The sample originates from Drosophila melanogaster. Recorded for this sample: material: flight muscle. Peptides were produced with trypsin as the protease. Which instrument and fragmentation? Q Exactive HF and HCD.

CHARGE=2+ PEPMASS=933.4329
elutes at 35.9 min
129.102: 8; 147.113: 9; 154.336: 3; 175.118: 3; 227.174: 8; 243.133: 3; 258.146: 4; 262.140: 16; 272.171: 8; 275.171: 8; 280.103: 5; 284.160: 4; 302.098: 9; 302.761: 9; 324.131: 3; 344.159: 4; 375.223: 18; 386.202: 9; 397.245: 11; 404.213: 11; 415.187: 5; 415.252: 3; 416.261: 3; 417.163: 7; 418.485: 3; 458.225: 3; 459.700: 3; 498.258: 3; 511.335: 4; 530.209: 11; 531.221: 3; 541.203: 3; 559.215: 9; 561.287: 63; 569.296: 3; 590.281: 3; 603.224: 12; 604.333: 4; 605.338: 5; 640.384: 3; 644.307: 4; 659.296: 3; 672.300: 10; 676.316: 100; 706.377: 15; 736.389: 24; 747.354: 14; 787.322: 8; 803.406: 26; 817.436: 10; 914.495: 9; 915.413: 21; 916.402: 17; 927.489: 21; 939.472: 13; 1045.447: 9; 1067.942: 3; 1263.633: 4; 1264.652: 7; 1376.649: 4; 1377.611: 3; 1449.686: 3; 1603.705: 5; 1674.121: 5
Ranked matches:
1. [Formyl]-GGHHGEPYTVPHASTYK [very low, 30%]
Measured neutral mass: 1864.851 Da
Fragment matches: {"y1": 147.113, "y4": 498.258, "y5": 569.296, "y7": 803.406, "y11": 1263.633, "y13": 1449.686, "b3": 280.103, "b4": 417.163, "b6": 603.224, "y1-H2O": 129.102, "b10-H2O": 1045.447}